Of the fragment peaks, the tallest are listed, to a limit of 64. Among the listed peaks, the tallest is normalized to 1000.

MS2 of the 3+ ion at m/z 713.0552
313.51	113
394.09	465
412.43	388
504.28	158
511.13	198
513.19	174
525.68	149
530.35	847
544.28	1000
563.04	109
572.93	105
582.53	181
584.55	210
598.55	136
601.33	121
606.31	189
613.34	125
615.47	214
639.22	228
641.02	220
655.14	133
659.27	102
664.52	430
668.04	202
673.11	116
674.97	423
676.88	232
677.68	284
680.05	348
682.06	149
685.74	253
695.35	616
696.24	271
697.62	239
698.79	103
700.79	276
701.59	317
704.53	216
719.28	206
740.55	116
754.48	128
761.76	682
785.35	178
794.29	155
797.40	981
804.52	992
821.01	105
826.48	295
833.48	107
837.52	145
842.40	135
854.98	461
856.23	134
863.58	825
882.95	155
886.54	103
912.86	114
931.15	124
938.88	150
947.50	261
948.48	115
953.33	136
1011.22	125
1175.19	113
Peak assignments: none
Suggested sequence: unidentified
Observed mass: 2136.144 Da

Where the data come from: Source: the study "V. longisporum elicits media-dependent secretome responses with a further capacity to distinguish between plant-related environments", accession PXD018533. The sample derives from Verticillium longisporum. Conditions of this sample: strain: Vl43; material: culture supernatant (exoproteome); medium: simulated xylem medium; time: 4 days in test medium after 4 days pre-culture. Proteolytic enzyme: trypsin. The mass spectrometer used was LTQ Orbitrap Velos, with CID as the fragmentation method. MS2 resolution: low (0.5 m/z tolerance).